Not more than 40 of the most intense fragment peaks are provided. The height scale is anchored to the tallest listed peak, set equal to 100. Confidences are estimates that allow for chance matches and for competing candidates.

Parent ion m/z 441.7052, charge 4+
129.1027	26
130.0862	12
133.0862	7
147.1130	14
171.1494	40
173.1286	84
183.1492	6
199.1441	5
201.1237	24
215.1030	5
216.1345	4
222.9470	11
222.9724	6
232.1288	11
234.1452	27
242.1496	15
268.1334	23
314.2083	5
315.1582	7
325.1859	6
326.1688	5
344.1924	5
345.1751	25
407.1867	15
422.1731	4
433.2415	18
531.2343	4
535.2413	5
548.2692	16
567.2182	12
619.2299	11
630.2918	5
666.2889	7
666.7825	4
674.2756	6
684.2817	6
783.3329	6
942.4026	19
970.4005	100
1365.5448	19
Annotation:
  129.1027 y1-H2O
  130.0862 y1-NH3
  147.1130 y1
  171.1494 a2
  173.1286 internal-SI-CO
  199.1441 b2
  201.1237 internal-SI
  216.1345 y2-H2O
  234.1452 y2
  344.1924 y3-H2O
  345.1751 y3-NH3
  433.2415 y4
  548.2692 y5
  674.2756 y11-H2O++
  783.3329 y13++
  942.4026 a8
  970.4005 b8
  1365.5448 y11
Putative peptide: VVSIPC(+57.02)FEVFDAQSK with a calcium ion in place of two protons (+37.947 Da); the site is not settled
Conf.: strong
Protein: Transketolase (BJF96_g2608, A0A2J8FS45); Position in protein: 585-599; Organism: Verticillium dahliae; Precursor neutral mass: 1762.792 Da

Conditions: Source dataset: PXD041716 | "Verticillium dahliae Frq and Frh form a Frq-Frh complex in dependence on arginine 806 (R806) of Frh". Species of origin: Verticillium dahliae JR2. Sample conditions: strain: JR2; material: mycelium; medium: simulated xylem medium; time: 2 days; extract: GFP pull-down eluate. Proteins were cut into peptides with trypsin. The instrument used was Q Exactive HF. Charge deconvolution was applied to those fragments whose charge was readable.